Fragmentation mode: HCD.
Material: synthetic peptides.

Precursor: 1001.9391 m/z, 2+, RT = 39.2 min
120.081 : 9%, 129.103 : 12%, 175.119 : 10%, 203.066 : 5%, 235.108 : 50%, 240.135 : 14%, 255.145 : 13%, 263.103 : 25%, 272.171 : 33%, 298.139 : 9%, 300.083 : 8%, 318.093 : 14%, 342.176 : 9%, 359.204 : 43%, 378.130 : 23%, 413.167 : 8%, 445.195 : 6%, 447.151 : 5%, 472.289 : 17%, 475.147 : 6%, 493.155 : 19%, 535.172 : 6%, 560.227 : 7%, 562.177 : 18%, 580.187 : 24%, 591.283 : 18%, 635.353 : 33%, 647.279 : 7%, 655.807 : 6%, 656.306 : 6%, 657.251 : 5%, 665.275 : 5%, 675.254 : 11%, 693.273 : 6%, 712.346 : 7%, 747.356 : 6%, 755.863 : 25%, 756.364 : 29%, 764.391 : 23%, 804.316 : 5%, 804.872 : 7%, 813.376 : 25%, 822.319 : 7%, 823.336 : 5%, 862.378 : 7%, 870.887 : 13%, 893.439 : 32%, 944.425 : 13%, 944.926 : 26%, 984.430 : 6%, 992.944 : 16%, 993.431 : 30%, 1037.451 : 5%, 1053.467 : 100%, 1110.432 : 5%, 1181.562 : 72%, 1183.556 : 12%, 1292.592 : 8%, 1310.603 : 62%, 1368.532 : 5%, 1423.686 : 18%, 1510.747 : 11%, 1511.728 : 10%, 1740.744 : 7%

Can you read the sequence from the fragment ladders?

A neutral mass of 2001.864 Da follows from the precursor at m/z 1001.9391 with charge 2+.

y series | from C-terminus | start H2O + H+ (19.018):
y1 175.119: +156.101 = R
y2 272.171: +97.052 = P
y3 359.204: +87.033 = S
y4 472.289: +113.085 = L/I
y5 635.353: +163.064 = Y
y6 764.391: +129.038 = E
y7 893.439: +129.048 = E
y8 1053.467: +160.028 = C(+57.02)
y9 1181.562: +128.095 = K
y10 1310.603: +129.041 = E
y11 1423.686: +113.083 = L/I
How far from the last y ion to MH+? 579.18 = unidentified residues

Series: b; read from: N-terminus; start: a proton (1.007):
b2 263.103: +262.096 = maybe D + F, or M + M; order not shown
b3 378.130: +115.027 = D
b4 493.155: +115.025 = D
b5 580.187: +87.032 = S
b6 693.273: +113.086 = L/I
b7 822.319: +129.046 = E
b9 1110.432: +288.113 = maybe C(+57.02) + K; order not shown
b11 1368.532: +258.100 = maybe E + E

Reading, N- to C-terminus: <262.096>DDSLEKC[+57.0215]EEYLSPR (unresolved stretches are given as masses). Each L may be isoleucine.

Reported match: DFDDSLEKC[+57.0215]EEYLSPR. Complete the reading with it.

262.096 Da is DF, whose residues add up to 262.095.
Peptide mass: 2001.863 Da (calculated).

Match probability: 99%
Fragment annotation: 175.119 y1, 272.171 y2, 359.204 y3, 472.289 y4, 635.353 y5, 764.391 y6, 893.439 y7, 1053.467 y8, 1181.562 y9, 591.283 y9²⁺, 1310.603 y10, 655.807 y10²⁺, 1423.686 y11, 712.346 y11²⁺, 755.863 y12²⁺, 813.376 y13²⁺, 870.887 y14²⁺, 944.425 y15²⁺, 263.103 b2, 378.130 b3, 493.155 b4, 580.187 b5, 693.273 b6, 822.319 b7, 1110.432 b9, 1368.532 b11, 255.145 y2-NH3, 342.176 y3-NH3, 747.356 y6-NH3, 1292.592 y10-H2O, 804.872 y13-NH3²⁺, 862.378 y14-NH3²⁺, 475.147 b4-H2O, 562.177 b5-H2O, 675.254 b6-H2O, 804.316 b7-H2O, 235.108 a2, 665.275 a6, 992.944 p-H2O²⁺, 993.431 p-NH3²⁺, 203.066 int DS, 300.083 int DDS-H2O, 318.093 int DDS, 445.195 int DSLE, 120.081 imm(F), 656.306 y10²⁺ iso1, 756.364 y12²⁺ iso1, 944.926 y15²⁺ iso1